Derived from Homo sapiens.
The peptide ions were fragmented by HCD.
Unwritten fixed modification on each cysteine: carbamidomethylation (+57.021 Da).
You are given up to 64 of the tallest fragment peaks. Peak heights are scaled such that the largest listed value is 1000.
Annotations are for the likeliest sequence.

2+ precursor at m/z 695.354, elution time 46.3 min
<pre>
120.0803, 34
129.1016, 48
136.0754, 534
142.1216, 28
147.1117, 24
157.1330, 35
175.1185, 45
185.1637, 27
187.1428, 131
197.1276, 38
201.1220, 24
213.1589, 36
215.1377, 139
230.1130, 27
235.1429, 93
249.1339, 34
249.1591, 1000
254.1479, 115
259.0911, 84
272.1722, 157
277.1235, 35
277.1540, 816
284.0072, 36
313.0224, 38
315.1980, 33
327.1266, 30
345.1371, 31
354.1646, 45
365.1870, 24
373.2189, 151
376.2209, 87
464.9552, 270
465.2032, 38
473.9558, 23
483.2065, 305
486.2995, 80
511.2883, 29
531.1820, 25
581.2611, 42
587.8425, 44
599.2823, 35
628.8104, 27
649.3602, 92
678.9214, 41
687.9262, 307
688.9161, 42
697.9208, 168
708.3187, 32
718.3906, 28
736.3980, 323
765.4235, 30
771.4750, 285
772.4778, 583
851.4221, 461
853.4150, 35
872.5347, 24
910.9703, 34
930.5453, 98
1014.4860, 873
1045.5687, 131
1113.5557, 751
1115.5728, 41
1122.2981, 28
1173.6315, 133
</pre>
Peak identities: 175.1185 is y1 +R, 272.1722 is y2 +P, 373.2189 is y3 +T, 486.2995 is y4 +L, 649.3602 is y5 +Y, 736.3980 is y6 +S, 851.4221 is y7 +D, 1014.4860 is y8 +Y, 1113.5557 is y9 +V, 277.1540 is b2 +YL, 376.2209 is b3 +V, 718.3906 is y6-H2O, 249.1591 is a2, 185.1637 is int(LV-CO), 187.1428 is int(LT-CO), 197.1276 is int(LT-H2O), 213.1589 is int(LV), 215.1377 is int(LT), 136.0754 is Y immonium
Best match: YLVYDSYLTPR
Match probability: 0.99
Modified residues: none
Formula: C66H96N14O19
Monoisotopic mass: 1388.6976 Da
Species: Homo sapiens